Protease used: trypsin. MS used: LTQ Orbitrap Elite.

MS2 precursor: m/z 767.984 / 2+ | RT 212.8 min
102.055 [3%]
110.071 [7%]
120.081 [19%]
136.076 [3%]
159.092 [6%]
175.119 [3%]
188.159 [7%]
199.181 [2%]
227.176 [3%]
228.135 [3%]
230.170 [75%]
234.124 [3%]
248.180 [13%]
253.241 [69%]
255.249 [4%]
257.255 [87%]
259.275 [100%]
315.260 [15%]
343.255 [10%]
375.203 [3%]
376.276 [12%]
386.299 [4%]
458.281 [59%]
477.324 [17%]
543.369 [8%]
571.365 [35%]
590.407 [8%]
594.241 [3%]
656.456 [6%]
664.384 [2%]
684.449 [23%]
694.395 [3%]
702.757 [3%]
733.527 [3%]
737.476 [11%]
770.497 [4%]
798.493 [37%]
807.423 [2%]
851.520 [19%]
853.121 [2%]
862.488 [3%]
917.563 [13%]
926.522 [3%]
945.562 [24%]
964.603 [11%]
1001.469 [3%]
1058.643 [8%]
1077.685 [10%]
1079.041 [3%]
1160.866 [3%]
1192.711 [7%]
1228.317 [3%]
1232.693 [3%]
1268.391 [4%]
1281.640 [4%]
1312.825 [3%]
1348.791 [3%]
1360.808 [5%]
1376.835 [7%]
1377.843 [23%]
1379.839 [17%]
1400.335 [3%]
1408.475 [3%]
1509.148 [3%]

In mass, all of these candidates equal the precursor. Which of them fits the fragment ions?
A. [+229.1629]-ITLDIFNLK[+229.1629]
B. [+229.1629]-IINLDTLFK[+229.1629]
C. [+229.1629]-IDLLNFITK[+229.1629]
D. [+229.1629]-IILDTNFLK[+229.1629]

Best fit: C

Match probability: 0.99
Marked peaks: 120.081: F immonium; 230.170: whole tag; 315.260: a1; 343.255: b1; 375.203: int. LNF; 376.276: y1; 458.281: b2; 477.324: y2; 543.369: a3; 571.365: b3; 590.407: y3; 656.456: a4; 684.449: b4; 737.476: y4; 770.497: a5; 798.493: b5; 851.520: y5; 917.563: a6; 945.562: b6; 964.603: y6; 1058.643: b7; 1077.685: y7; 1192.711: y8